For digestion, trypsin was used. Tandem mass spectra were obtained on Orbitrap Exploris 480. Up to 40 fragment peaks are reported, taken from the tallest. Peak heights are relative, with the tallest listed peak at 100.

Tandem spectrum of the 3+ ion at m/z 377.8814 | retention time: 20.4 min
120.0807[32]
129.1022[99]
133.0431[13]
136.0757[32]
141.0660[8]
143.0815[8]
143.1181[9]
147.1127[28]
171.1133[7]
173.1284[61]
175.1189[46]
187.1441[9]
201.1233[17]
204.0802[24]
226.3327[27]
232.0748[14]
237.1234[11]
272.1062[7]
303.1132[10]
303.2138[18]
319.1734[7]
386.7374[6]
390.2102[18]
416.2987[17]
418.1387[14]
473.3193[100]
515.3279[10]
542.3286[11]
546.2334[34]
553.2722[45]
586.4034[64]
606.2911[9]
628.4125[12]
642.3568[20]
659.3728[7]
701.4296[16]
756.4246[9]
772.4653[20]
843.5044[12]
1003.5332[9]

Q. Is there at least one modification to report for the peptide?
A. Yes, report carbamidomethylation on C2.

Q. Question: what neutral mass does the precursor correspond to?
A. Take the m/z, subtract 1.00728, multiply what remains by 3, and you get 1130.622 Da.

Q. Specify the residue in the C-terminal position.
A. Arginine, i.e. R.

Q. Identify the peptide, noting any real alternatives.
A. KC[Carbamidomethyl]AADLGLKR, probability 0.99

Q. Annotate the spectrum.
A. 133.0431 = imm C(cam); 175.1189 = y1; 272.1062 = b2-NH3; 303.1132 = internal C[Carbamidomethyl]AA; 303.2138 = y2; 386.7374 = y7++; 416.2987 = y3; 418.1387 = internal C[Carbamidomethyl]AAD; 473.3193 = y4; 546.2334 = b5; 586.4034 = y5; 701.4296 = y6; 772.4653 = y7; 843.5044 = y8; 1003.5332 = y9

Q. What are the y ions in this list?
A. y1, y2, y3, y4, y5, y6, y7, y8 and y9.

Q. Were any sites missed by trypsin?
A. The chain stayed uncut after K1 and K9, which makes 2.